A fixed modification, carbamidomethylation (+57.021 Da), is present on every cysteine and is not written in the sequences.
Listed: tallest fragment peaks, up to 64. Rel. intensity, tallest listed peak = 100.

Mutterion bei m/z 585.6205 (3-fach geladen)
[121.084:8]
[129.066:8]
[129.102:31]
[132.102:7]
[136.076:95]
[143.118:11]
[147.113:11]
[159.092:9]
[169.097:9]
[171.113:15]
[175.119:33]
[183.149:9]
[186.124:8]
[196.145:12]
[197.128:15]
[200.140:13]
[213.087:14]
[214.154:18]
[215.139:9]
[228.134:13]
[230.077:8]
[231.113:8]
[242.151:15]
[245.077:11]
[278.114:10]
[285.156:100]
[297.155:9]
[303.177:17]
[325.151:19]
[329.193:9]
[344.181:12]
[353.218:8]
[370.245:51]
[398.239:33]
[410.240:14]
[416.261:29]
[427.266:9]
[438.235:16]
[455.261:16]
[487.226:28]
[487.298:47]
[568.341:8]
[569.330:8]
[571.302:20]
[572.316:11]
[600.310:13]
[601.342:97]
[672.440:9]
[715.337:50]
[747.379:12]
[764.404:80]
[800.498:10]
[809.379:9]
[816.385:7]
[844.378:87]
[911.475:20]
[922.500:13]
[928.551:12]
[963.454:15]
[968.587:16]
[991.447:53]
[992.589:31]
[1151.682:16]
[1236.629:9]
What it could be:
1. TRDNIDEFYNALQR: high
PTMs: none
Molecular formula: C75H115N23O26
Calculated mass: 1753.8384 Da
Error: +0.7 ppm
Backbone bonds with an ion: 10 of 13
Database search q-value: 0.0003
From protein: Uncharacterized protein (NEMVEDRAFT_v1g244297, A7SCG8)
Protein's organism: Nematostella vectensis
Observed mass: 1753.840 Da
Order not shown by the fragments: T1-N4
Fragment matches:
[121.084:8] ?
[129.066:8] ?
[129.102:31] ?
[132.102:7] ?
[136.076:95] immonium Y
[143.118:11] ?
[147.113:11] ?
[159.092:9] ?
[169.097:9] ?
[171.113:15] ?
[175.119:33] y1
[183.149:9] ?
[186.124:8] ?
[196.145:12] ?
[197.128:15] ?
[200.140:13] int NI-CO
[213.087:14] ?
[214.154:18] int LQ-CO
[215.139:9] ?
[228.134:13] int NI
[230.077:8] int DN
[231.113:8] ?
[242.151:15] int LQ
[245.077:11] int DE
[278.114:10] int YN
[285.156:100] ?
[297.155:9] ?
[303.177:17] y2
[325.151:19] ?
[329.193:9] ?
[344.181:12] ?
[353.218:8] ?
[370.245:51] ?
[398.239:33] ?
[410.240:14] ?
[416.261:29] y3
[427.266:9] ?
[438.235:16] ?
[455.261:16] ?
[487.226:28] b4
[487.298:47] y4
[568.341:8] ?
[569.330:8] ?
[571.302:20] ?
[572.316:11] a5
[600.310:13] b5
[601.342:97] y5
[672.440:9] ?
[715.337:50] b6
[747.379:12] y6-NH3
[764.404:80] y6
[800.498:10] ?
[809.379:9] ?
[816.385:7] a7
[844.378:87] b7
[911.475:20] y7
[922.500:13] ?
[928.551:12] ?
[963.454:15] a8
[968.587:16] ?
[991.447:53] b8
[992.589:31] ?
[1151.682:16] ?
[1236.629:9] ?

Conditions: Sample from Nematostella vectensis. The protein sample was treated with trypsin for digestion. Spectrometer: Q Exactive. The software merged each recognised isotope cluster into one peak at charge 1.